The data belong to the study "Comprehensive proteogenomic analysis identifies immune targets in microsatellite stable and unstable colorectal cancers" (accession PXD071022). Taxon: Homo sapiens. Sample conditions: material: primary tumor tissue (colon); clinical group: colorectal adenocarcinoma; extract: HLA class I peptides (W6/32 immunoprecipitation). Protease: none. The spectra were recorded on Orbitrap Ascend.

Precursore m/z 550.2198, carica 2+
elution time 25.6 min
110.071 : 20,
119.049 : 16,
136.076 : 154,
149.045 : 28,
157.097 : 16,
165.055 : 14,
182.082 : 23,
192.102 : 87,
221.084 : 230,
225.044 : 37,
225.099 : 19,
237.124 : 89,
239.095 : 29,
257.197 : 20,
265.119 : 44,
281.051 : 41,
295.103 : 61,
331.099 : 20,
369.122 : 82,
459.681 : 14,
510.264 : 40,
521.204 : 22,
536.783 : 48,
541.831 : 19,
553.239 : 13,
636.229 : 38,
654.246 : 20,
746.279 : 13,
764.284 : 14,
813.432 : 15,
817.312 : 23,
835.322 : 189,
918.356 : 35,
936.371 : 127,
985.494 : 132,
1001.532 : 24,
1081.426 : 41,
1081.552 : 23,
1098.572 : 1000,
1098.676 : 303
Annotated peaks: y1 182.082, y4 521.204, y5 636.229, y6 764.284, y7 835.322, y8 936.371, b2 265.119, b8 918.356, b8^2 459.681, y6-18 746.279, y7-18 817.312, a2 237.124, H immonium 110.071, Y immonium 136.076
Proposed sequence: YTAQDHSDY
Confidence: 99%
Molecular formula: C47H62N12O19 | Error: -0.3 ppm | Backbone bonds with an ion: 6 of 8 | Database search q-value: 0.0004 | Species: Homo sapiens | Neutral mass: 1098.425 Da | Residues whose order the peaks leave open: H6-D8